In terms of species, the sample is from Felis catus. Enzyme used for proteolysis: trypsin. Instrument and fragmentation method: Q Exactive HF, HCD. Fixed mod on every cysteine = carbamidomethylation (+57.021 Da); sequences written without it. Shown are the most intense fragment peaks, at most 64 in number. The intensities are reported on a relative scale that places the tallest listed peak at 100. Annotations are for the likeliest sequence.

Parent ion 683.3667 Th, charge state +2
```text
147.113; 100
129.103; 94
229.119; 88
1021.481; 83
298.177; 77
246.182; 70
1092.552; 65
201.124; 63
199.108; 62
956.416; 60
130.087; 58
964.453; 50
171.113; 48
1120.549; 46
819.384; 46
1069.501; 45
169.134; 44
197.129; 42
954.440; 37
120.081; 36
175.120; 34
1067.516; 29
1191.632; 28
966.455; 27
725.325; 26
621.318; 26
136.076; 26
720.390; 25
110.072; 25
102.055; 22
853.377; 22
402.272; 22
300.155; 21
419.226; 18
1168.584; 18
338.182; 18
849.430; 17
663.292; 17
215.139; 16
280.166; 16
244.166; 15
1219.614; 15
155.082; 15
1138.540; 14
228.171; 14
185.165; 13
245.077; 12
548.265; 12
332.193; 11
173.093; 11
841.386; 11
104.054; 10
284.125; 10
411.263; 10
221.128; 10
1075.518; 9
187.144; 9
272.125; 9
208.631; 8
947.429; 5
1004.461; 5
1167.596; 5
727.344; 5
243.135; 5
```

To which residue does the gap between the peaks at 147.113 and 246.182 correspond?
The gap amounts to 99.069; the matching residue is valine (V) at residue mass 99.068.

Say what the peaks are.
102.055 → immonium E
104.054 → immonium M
120.081 → immonium F
129.103 → y(1)-18
130.087 → y(1)-17
147.113 → y(1)
228.171 → y(2)-18
246.182 → y(2)
272.125 → internal DGV
402.272 → y(4)
621.318 → b(5)
720.390 → b(6)
849.430 → b(7)
947.429 → b(8)-17
964.453 → b(8)
1004.461 → b(9)-17
1021.481 → b(9)
1092.552 → a(10)
1120.549 → b(10)
1219.614 → b(11)

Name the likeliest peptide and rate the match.
- RFSMVVEDGVVK	0.99

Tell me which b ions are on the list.
b5, b6, b7, b8, b9, b10 and b11.

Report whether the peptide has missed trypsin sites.
Missed sites: 1, after R1.